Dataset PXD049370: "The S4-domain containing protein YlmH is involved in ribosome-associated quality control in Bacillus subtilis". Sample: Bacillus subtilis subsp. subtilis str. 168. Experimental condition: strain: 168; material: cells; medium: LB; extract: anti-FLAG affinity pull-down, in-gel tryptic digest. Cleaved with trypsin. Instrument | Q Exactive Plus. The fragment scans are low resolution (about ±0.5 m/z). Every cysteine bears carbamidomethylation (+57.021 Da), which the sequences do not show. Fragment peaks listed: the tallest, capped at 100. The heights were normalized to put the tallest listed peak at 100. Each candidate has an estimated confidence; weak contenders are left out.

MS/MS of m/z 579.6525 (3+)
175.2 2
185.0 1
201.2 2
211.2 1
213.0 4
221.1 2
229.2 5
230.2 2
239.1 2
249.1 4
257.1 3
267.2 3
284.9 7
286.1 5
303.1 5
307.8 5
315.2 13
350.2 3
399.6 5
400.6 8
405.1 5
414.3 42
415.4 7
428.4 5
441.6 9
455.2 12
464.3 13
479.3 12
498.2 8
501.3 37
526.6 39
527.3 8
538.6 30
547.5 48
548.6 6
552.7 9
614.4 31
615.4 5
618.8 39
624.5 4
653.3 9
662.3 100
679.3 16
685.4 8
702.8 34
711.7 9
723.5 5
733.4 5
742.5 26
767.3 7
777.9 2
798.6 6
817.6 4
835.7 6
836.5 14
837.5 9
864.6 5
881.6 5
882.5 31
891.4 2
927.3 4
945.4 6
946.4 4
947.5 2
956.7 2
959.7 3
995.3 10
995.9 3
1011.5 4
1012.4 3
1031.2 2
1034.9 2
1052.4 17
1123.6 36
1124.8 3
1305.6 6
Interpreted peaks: 315.2 is y3, 414.3 is y4, 501.3 is y5, 614.4 is y6, 307.8 is y6^2, 685.4 is y7, 742.5 is y8, 428.4 is y9^2, 767.3 is b7, 882.5 is b8, 441.6 is b8^2, 498.2 is b9^2, 1052.4 is b10, 526.6 is b10^2, 1123.6 is b11, 618.8 is b12^2, 662.3 is b13^2, 711.7 is b14^2, 1305.6 is b13-H2O, 653.3 is b13-H2O^2, 702.8 is b14-H2O^2, 415.4 is y4+i, 615.4 is y6+i
Match: VPQEEALDIGAISVPAK
Match confidence: 0.99
Mods: none | Bond coverage: 8 of 16 | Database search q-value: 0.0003 | Organism: Bacillus subtilis | Measured neutral mass: 1735.936 Da | Order taken from the database: V1-L7, P15-K17